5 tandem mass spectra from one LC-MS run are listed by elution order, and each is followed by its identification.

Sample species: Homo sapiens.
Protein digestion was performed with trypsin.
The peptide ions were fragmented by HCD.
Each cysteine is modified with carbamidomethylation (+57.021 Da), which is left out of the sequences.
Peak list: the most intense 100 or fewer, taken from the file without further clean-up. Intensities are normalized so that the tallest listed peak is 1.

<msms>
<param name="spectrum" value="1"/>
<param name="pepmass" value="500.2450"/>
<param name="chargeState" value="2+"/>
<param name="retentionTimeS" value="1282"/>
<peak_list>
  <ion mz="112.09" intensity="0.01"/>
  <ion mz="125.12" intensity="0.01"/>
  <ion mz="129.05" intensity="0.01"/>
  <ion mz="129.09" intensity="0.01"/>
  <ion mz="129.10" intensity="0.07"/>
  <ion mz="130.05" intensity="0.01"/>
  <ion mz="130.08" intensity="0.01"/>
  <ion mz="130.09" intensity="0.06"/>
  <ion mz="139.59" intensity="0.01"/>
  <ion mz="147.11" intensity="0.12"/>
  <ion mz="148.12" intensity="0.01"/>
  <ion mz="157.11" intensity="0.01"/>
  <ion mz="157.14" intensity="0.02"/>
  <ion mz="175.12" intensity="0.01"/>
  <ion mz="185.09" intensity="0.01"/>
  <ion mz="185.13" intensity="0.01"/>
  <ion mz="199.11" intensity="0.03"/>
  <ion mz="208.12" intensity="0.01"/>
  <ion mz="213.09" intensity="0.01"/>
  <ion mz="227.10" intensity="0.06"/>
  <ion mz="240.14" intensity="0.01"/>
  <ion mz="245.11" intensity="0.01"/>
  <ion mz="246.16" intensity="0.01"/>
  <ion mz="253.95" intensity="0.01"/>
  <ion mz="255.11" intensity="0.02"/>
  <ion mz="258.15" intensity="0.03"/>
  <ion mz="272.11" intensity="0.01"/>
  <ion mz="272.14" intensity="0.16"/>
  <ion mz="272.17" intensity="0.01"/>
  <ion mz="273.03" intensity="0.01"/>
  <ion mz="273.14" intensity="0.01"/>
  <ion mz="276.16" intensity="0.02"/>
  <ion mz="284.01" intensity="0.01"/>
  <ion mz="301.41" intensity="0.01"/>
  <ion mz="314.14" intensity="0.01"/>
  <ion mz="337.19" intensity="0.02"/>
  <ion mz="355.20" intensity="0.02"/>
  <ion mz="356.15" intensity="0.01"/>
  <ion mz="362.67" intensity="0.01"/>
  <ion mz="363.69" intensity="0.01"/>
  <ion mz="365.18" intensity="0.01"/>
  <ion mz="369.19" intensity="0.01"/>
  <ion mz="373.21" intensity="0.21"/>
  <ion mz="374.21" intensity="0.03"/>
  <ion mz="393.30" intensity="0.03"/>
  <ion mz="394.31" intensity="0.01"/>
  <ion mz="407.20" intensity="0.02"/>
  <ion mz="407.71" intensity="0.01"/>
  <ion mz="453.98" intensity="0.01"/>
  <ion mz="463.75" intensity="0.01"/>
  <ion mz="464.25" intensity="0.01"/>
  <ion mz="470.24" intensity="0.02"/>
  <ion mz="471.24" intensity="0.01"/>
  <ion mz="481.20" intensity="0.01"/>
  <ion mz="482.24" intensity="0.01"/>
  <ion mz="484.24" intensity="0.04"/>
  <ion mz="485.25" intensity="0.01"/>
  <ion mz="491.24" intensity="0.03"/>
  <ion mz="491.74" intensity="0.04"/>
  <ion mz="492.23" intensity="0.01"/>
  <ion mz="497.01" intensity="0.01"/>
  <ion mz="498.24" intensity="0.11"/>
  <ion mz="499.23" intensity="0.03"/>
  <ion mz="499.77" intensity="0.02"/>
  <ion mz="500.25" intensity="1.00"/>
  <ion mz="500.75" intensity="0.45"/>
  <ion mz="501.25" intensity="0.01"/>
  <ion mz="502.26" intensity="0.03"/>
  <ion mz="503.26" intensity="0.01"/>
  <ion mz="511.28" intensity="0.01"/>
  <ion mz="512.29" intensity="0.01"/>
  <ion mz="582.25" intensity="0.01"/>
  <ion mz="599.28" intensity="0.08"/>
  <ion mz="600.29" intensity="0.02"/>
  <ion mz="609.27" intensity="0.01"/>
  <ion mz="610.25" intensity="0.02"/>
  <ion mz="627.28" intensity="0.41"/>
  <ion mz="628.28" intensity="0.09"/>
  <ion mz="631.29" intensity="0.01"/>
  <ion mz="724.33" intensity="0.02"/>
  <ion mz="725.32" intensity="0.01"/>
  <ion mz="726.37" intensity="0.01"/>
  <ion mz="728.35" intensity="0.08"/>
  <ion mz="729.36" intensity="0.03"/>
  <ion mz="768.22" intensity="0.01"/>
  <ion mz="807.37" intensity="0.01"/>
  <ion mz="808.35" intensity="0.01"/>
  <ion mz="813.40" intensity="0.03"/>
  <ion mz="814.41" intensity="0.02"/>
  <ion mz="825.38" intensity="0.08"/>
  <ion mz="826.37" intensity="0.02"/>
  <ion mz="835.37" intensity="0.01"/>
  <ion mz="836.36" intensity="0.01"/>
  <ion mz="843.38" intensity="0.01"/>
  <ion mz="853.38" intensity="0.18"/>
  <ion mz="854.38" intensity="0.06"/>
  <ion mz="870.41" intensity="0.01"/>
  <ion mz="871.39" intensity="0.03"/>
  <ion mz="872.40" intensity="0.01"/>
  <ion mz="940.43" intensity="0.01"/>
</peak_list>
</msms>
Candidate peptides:
* RDPEEPEK (confidence 0.99)
Interpreted peaks: [(112.09, "imm. R-NH3"), (129.10, "y1-H2O"), (130.09, "y1-NH3"), (147.11, "y1"), (148.12, "y1 iso1"), (185.09, "internal DP-CO"), (199.11, "internal PE-CO"), (213.09, "internal DP"), (227.10, "internal PE"), (255.11, "b2-NH3"), (258.15, "y2-H2O"), (272.14, "b2"), (273.14, "b2 iso1"), (276.16, "y2"), (314.14, "b5++"), (355.20, "y3-H2O"), (356.15, "internal PEE"), (362.67, "b6++"), (369.19, "b3"), (373.21, "y3"), (374.21, "y3 iso1"), (470.24, "a4"), (481.20, "b4-NH3"), (484.24, "y4-H2O"), (485.25, "y4-H2O iso1"), (491.24, "p-H2O++"), (491.74, "p-NH3++"), (492.23, "p-NH3++ iso1"), (498.24, "b4"), (499.23, "b4 iso1"), (500.25, "p++"), (500.75, "p++ iso1"), (501.25, "p++ iso2"), (502.26, "y4"), (503.26, "y4 iso1"), (582.25, "internal PEEPE"), (599.28, "a5"), (600.29, "a5 iso1"), (609.27, "b5-H2O"), (610.25, "b5-NH3"), (627.28, "b5"), (628.28, "b5 iso1"), (631.29, "y5"), (724.33, "b6"), (728.35, "y6"), (729.36, "y6 iso1"), (825.38, "a7"), (835.37, "b7-H2O"), (836.36, "b7-NH3"), (843.38, "y7"), (853.38, "b7"), (854.38, "b7 iso1")]

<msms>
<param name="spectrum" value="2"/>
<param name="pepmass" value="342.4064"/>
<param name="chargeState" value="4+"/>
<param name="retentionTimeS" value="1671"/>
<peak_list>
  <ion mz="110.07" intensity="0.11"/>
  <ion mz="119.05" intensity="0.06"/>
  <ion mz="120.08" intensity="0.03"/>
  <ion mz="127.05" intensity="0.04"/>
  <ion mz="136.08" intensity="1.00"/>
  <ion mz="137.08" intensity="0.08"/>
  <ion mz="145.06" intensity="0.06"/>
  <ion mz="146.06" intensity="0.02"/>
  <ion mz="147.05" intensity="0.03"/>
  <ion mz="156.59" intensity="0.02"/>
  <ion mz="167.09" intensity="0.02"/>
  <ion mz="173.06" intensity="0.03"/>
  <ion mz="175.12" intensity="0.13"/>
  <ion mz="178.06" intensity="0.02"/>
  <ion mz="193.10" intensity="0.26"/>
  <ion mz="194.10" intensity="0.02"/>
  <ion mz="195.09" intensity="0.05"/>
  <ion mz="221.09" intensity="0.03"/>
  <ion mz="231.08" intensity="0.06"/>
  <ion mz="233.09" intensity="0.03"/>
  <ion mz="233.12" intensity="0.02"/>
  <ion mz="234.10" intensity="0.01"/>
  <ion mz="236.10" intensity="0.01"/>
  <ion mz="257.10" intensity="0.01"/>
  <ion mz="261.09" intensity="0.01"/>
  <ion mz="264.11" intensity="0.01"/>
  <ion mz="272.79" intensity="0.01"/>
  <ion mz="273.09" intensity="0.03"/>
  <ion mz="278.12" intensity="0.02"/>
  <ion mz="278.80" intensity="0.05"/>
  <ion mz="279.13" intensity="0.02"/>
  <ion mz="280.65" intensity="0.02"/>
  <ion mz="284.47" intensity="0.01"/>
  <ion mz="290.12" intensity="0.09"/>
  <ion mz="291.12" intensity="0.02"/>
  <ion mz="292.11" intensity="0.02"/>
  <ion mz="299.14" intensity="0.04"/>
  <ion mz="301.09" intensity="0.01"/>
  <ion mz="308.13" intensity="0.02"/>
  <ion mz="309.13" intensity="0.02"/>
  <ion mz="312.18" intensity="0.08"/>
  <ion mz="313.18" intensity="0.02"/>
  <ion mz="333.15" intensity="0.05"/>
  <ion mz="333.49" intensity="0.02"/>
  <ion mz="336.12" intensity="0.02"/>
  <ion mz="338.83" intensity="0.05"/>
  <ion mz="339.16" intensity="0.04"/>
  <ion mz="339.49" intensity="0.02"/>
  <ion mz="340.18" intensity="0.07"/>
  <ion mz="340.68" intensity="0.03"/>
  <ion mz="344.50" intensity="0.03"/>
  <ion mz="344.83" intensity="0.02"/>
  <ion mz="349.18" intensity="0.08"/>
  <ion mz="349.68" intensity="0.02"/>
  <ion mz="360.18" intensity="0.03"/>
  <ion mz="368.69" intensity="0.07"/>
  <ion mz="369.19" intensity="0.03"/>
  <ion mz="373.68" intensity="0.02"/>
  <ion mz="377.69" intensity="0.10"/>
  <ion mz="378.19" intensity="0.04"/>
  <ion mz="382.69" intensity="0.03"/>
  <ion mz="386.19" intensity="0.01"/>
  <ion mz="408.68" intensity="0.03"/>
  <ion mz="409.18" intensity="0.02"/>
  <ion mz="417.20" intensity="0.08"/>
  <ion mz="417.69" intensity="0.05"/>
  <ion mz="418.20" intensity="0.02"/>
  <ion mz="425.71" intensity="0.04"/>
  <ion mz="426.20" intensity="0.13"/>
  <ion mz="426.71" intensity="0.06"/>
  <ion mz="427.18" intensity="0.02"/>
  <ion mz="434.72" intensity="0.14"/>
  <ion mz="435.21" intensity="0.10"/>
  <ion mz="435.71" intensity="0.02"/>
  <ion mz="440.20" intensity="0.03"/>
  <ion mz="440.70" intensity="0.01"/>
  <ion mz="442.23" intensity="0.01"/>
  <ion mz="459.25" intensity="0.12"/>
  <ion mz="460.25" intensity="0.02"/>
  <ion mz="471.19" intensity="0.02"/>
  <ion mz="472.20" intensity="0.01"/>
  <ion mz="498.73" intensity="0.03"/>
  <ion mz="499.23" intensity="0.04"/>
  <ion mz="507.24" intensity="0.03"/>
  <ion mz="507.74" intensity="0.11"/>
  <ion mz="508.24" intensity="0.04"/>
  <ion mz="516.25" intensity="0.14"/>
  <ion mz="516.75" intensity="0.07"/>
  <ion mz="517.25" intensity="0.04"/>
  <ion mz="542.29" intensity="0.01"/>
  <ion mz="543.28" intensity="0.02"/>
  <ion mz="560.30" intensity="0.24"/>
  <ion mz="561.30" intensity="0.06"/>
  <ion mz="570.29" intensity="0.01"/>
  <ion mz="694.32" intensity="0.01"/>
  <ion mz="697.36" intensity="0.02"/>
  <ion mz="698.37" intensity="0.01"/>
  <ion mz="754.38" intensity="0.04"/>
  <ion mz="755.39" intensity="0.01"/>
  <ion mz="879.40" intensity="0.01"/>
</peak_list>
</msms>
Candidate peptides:
* N[Deamidated]GYYNGHTFHR (confidence 0.99)
Interpreted peaks: [(110.07, "imm. H"), (120.08, "imm. F"), (136.08, "imm. Y"), (137.08, "imm. Y iso1"), (145.06, "a2"), (156.59, "y2++"), (167.09, "internal GH-CO"), (173.06, "b2"), (175.12, "y1"), (193.10, "internal GY-CO"), (194.10, "internal GY-CO iso1"), (195.09, "internal GH"), (221.09, "internal GY"), (233.12, "y5+++"), (278.12, "internal YN"), (280.65, "y4++"), (308.13, "a3"), (309.13, "internal NGH"), (312.18, "y2"), (313.18, "y2 iso1"), (336.12, "b3"), (340.18, "y5-H2O++"), (340.68, "y5-H2O++ iso1"), (344.50, "y8+++"), (344.83, "y8+++ iso1"), (349.18, "y5++"), (349.68, "y5++ iso1"), (368.69, "y6-H2O++"), (369.19, "y6-H2O++ iso1"), (377.69, "y6++"), (378.19, "y6++ iso1"), (386.19, "internal HTF"), (425.71, "y7-H2O++"), (426.20, "y7-NH3++"), (426.71, "y7-NH3++ iso1"), (434.72, "y7++"), (435.21, "y7++ iso1"), (435.71, "y7++ iso2"), (442.23, "y3-NH3"), (459.25, "y3"), (460.25, "y3 iso1"), (472.20, "internal YNGH"), (507.24, "y8-H2O++"), (507.74, "y8-NH3++"), (508.24, "y8-NH3++ iso1"), (516.25, "y8++"), (516.75, "y8++ iso1"), (517.25, "y8++ iso2"), (542.29, "y4-H2O"), (543.28, "y4-NH3"), (560.30, "y4"), (561.30, "y4 iso1"), (697.36, "y5"), (698.37, "y5 iso1"), (754.38, "y6"), (755.39, "y6 iso1")]

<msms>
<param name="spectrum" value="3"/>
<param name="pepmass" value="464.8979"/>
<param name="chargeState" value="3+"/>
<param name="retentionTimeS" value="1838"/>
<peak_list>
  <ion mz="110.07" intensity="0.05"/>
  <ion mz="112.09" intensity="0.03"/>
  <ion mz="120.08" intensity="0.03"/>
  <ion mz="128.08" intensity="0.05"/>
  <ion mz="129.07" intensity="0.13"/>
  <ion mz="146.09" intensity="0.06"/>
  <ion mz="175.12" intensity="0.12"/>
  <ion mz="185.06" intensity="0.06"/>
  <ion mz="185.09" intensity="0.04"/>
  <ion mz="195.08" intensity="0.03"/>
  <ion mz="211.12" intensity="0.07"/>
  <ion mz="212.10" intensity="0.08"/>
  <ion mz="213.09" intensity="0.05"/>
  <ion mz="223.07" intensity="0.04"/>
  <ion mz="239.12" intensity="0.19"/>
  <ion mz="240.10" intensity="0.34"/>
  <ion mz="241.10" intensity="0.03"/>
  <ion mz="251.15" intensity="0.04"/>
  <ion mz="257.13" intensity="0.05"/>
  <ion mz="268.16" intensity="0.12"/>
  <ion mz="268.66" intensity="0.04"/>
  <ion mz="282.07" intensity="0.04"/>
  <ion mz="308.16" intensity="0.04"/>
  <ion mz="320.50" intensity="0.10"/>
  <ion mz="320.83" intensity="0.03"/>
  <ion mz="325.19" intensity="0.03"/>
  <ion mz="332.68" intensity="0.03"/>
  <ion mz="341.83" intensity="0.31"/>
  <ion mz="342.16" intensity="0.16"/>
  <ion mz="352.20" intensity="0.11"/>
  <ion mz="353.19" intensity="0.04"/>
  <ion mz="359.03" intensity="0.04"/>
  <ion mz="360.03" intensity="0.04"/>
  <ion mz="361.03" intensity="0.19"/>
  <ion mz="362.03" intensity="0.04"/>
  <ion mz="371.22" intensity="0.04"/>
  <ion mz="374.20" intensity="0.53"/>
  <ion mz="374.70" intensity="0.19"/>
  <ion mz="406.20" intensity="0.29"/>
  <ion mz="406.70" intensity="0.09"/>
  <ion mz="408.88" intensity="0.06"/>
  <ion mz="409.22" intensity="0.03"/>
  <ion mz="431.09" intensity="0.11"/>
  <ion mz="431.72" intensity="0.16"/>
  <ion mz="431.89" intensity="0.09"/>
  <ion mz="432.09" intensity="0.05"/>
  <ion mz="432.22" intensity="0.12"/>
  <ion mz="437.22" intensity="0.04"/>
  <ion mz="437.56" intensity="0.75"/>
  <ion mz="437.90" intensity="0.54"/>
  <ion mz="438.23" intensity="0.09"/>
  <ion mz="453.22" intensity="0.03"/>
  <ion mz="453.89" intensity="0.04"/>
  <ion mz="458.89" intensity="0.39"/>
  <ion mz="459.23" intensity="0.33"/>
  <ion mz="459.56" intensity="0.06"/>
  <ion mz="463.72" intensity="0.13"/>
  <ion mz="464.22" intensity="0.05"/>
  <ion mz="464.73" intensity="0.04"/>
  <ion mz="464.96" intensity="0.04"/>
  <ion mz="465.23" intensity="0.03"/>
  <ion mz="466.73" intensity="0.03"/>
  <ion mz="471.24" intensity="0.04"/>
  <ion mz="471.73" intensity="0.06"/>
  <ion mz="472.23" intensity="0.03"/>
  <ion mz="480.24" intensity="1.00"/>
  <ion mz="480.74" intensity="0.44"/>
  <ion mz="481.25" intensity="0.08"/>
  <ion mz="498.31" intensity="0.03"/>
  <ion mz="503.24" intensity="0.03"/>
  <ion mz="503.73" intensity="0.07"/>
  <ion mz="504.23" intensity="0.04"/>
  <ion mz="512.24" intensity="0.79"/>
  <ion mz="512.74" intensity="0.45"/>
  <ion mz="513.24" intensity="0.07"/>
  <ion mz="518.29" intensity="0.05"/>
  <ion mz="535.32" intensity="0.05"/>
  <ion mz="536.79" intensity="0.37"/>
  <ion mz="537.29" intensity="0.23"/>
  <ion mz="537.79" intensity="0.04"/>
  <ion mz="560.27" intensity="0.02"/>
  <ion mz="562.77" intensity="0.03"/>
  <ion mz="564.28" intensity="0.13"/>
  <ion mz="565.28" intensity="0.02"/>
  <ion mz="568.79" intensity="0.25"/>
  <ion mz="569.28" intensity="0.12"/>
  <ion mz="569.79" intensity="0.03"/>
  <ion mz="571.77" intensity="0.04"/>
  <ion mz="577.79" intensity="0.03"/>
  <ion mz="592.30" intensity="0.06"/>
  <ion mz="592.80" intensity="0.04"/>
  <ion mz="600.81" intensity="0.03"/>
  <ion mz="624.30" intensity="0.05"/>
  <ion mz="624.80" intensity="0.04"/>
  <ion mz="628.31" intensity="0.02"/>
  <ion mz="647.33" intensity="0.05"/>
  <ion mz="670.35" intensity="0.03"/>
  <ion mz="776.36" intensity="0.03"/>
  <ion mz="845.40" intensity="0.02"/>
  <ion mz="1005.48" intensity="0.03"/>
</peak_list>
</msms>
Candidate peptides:
* QQLPDM[Oxidation]EFGRR (confidence 0.99)
Interpreted peaks: [(112.09, "imm. R-NH3"), (120.08, "imm. F"), (175.12, "y1"), (239.12, "b2-H2O"), (240.10, "b2-NH3"), (241.10, "b2-NH3 iso1"), (257.13, "b2"), (268.16, "y4++"), (268.66, "y4++ iso1"), (332.68, "y5++"), (341.83, "y8+++"), (342.16, "y8+++ iso1"), (352.20, "b3-H2O"), (353.19, "b3-NH3"), (371.22, "y3-NH3"), (374.20, "y6-CH4SO++"), (374.70, "y6-CH4SO++ iso1"), (406.20, "y6++"), (406.70, "y6++ iso1"), (458.89, "p-H2O+++"), (459.23, "p-H2O+++ iso1"), (459.56, "p-H2O+++ iso2"), (480.24, "y8-CH4SO++"), (480.74, "y8-CH4SO++ iso1"), (481.25, "y8-CH4SO++ iso2"), (503.24, "y8-H2O++"), (503.73, "y8-NH3++"), (504.23, "y8-NH3++ iso1"), (512.24, "y8++"), (512.74, "y8++ iso1"), (513.24, "y8++ iso2"), (518.29, "y4-NH3"), (535.32, "y4"), (536.79, "y9-CH4SO++"), (537.29, "y9-CH4SO++ iso1"), (537.79, "y9-CH4SO++ iso2"), (560.27, "y9-NH3++"), (564.28, "b5-H2O"), (565.28, "b5-H2O iso1"), (568.79, "y9++"), (569.28, "y9++ iso1"), (569.79, "y9++ iso2"), (624.30, "y10-NH3++"), (624.80, "y10-NH3++ iso1"), (647.33, "y5-NH3")]

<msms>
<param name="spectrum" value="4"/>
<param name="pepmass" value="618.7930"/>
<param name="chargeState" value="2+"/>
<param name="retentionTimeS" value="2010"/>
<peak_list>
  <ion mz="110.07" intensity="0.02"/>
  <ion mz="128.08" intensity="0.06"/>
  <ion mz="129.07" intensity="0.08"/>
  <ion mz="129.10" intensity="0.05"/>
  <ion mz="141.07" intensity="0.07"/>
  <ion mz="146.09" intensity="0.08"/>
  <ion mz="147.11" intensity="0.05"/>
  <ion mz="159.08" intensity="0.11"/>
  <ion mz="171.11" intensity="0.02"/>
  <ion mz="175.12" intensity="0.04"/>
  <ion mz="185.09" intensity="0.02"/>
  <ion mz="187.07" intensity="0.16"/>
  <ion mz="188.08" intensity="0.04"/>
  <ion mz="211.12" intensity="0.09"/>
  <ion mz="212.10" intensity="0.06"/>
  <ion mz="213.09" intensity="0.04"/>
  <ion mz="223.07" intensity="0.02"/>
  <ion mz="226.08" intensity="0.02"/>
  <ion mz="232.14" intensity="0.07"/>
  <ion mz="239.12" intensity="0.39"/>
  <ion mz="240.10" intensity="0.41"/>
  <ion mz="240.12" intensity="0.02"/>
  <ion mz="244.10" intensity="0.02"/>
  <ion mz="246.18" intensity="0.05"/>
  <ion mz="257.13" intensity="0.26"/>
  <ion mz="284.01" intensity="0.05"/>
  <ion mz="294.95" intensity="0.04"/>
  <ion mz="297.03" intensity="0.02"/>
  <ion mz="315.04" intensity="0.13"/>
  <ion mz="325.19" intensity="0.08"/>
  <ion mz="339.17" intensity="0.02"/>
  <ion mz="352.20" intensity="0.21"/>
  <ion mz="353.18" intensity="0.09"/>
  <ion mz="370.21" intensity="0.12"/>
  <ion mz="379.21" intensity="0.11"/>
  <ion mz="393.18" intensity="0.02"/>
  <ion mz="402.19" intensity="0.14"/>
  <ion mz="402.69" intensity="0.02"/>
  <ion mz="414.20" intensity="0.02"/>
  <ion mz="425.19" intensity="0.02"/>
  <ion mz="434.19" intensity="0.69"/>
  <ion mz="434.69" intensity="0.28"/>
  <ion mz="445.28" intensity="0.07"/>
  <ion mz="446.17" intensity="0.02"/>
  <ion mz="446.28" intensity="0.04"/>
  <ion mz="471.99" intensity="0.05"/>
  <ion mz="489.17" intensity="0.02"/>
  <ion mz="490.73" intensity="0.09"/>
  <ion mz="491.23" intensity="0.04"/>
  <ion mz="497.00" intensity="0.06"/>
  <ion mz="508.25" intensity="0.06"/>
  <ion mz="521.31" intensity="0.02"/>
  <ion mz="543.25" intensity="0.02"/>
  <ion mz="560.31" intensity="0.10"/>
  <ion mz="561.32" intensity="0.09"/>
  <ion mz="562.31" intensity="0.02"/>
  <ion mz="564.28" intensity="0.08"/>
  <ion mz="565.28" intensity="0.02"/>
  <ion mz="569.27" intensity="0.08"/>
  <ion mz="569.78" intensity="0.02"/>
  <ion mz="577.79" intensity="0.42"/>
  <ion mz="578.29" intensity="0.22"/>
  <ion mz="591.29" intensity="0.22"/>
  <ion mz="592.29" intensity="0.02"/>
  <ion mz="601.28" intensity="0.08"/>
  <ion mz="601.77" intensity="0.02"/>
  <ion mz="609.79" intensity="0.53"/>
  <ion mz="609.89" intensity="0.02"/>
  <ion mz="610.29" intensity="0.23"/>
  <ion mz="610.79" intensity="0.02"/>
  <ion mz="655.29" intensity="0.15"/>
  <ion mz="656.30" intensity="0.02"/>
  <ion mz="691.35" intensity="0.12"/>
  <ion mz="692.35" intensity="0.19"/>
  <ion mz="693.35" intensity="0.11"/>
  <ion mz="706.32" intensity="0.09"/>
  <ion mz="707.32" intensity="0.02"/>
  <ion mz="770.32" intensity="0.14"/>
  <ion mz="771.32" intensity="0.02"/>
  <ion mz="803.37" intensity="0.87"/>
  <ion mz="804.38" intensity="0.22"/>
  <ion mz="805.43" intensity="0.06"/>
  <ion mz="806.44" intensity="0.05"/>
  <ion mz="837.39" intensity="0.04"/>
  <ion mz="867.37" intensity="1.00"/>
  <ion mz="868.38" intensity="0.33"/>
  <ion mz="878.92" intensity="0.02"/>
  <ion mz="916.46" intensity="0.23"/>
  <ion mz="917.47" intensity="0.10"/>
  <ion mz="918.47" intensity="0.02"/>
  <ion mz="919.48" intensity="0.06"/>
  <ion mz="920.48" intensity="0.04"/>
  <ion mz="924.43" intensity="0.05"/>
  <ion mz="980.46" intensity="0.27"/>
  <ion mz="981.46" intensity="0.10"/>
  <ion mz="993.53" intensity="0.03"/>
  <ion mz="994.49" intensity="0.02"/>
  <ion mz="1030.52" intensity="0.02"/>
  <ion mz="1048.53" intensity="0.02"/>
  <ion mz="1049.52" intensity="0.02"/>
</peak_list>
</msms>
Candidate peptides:
* QQLPDM[Oxidation]EFGR (confidence 0.99)
Interpreted peaks: [(175.12, "y1"), (185.09, "internal PD-CO"), (213.09, "internal PD"), (232.14, "y2"), (239.12, "b2-H2O"), (240.10, "b2-NH3"), (240.12, "b2-H2O iso1"), (257.13, "b2"), (352.20, "b3-H2O"), (353.18, "b3-NH3"), (370.21, "b3"), (379.21, "y3"), (402.19, "y7-CH4SO++"), (402.69, "y7-CH4SO++ iso1"), (425.19, "y7-H2O++"), (434.19, "y7++"), (434.69, "y7++ iso1"), (489.17, "internal PDM[Oxidation]E"), (490.73, "y8++"), (491.23, "y8++ iso1"), (508.25, "y4"), (564.28, "b5-H2O"), (565.28, "b5-H2O iso1"), (591.29, "y5-CH4SO"), (609.79, "p-H2O++"), (610.29, "p-H2O++ iso1"), (610.79, "p-H2O++ iso2"), (655.29, "y5"), (656.30, "y5 iso1"), (706.32, "y6-CH4SO"), (770.32, "y6"), (771.32, "y6 iso1"), (803.37, "y7-CH4SO"), (804.38, "y7-CH4SO iso1"), (867.37, "y7"), (868.38, "y7 iso1"), (916.46, "y8-CH4SO"), (917.47, "y8-CH4SO iso1"), (918.47, "y8-CH4SO iso2"), (980.46, "y8"), (981.46, "y8 iso1")]

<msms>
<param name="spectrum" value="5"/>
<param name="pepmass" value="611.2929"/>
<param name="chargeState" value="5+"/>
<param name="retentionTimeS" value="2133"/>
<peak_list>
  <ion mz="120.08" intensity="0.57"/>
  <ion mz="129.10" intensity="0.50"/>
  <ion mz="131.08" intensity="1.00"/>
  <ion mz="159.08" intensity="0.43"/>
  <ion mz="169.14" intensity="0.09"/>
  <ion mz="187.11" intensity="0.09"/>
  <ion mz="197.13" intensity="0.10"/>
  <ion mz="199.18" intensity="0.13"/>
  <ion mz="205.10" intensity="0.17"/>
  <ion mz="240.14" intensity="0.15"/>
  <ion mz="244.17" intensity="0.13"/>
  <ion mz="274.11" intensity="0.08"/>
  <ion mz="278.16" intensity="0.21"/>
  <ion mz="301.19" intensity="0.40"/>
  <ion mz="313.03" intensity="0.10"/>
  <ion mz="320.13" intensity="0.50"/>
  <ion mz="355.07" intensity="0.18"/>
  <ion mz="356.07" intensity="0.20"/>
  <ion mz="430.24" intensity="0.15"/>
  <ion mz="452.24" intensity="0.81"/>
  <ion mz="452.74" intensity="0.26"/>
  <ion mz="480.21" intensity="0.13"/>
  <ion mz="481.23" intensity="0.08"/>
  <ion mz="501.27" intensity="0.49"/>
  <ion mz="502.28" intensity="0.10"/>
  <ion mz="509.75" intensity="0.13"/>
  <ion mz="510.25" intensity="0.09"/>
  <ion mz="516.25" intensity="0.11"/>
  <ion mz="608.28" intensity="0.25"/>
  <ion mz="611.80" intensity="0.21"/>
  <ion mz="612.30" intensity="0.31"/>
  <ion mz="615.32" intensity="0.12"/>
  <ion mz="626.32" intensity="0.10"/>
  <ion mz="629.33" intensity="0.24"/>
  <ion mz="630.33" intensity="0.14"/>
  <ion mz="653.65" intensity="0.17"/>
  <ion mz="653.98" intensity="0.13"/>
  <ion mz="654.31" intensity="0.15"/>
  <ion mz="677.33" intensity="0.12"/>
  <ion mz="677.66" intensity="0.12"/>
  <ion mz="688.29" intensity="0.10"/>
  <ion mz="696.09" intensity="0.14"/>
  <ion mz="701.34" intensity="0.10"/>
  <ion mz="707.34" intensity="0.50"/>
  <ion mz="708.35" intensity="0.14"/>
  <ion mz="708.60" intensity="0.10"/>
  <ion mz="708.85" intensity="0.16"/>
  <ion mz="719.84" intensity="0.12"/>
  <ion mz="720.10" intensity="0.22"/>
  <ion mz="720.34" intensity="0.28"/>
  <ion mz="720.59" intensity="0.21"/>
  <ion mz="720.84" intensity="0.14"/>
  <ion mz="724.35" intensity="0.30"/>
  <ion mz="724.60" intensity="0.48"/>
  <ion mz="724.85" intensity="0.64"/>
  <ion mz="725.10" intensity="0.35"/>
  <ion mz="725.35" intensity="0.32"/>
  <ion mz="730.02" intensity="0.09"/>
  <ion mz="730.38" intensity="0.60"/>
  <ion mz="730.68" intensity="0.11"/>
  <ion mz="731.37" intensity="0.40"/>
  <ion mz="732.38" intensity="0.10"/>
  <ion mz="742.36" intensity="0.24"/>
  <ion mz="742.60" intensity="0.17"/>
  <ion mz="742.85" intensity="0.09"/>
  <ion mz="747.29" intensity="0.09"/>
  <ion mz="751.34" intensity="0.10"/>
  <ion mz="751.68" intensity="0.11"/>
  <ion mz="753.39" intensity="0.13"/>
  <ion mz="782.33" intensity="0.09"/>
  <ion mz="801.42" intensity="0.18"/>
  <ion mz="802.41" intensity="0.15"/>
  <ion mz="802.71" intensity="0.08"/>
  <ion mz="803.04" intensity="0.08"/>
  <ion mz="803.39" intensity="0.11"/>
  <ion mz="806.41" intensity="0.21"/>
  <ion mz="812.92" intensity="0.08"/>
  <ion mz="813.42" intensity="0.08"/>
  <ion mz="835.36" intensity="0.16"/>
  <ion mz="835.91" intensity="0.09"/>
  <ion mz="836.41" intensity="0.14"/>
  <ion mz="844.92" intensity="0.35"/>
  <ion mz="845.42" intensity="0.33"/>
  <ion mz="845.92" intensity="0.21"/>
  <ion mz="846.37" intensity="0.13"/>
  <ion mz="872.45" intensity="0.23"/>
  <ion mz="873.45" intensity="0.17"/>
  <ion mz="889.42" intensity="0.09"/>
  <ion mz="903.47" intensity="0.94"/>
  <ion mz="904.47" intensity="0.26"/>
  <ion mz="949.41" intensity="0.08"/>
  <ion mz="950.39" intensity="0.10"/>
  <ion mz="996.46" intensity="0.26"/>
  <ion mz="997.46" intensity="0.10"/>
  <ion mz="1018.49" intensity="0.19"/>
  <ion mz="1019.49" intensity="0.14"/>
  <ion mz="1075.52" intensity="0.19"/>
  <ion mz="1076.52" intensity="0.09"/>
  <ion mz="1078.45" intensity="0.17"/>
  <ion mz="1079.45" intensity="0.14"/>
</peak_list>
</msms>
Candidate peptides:
* SADSDRDVFNEKPSKEEVM[Oxidation]AATQAEGPK (confidence 0.99)
Interpreted peaks: [(120.08, "imm. F"), (129.10, "y1-H2O"), (131.08, "a2"), (159.08, "b2"), (244.17, "y2"), (274.11, "b3"), (301.19, "y3"), (430.24, "y4"), (501.27, "y5"), (502.28, "y5 iso1"), (629.33, "y6"), (730.38, "y7"), (747.29, "b7"), (751.34, "b20+++"), (751.68, "b20+++ iso1"), (801.42, "y8"), (812.92, "y16-CH4SO++"), (813.42, "y16-CH4SO++ iso1"), (835.91, "y16-H2O++"), (836.41, "y16-NH3++"), (844.92, "y16++"), (845.42, "y16++ iso1"), (845.92, "y16++ iso2"), (846.37, "b8"), (872.45, "y9")]